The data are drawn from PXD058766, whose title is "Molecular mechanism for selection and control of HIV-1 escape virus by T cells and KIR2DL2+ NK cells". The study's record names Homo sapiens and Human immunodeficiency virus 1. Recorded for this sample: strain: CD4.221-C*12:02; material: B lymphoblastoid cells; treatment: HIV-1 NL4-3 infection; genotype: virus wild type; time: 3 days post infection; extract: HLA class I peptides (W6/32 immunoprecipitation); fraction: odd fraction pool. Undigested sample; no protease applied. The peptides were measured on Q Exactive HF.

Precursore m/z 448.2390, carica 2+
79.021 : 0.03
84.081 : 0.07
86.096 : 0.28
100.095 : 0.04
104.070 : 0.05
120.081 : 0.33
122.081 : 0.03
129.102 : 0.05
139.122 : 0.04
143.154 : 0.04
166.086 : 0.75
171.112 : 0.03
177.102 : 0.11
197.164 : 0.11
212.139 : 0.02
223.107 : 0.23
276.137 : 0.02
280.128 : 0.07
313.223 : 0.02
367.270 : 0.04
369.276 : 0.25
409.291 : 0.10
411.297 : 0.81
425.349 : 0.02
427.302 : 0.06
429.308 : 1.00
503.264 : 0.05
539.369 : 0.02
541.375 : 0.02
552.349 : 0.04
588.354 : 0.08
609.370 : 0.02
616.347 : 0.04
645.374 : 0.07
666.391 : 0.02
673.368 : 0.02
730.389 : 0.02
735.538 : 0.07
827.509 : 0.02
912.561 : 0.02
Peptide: KM[+15.9949]IGGIGGF
Match probability: 98%
Other candidates: none
Precursor mass error: +0.1 ppm | Bonds covered: 5 of 8 | Measured neutral mass: 894.463 Da | Residues whose order the peaks leave open: K1-M2, I3-G5
Fragment assignments: y1 166.09, y2 223.11, y3 280.13, b2 276.14, b5 503.26, b6 616.35, b7 673.37, b8 730.39, b2-CH4SO 212.14, b6-CH4SO 552.35, b7-CH4SO 609.37, b8-CH4SO 666.39, a6 588.35, a7 645.37, Imm-K-NH3 84.08, Imm-L/I 86.10, Imm-F 120.08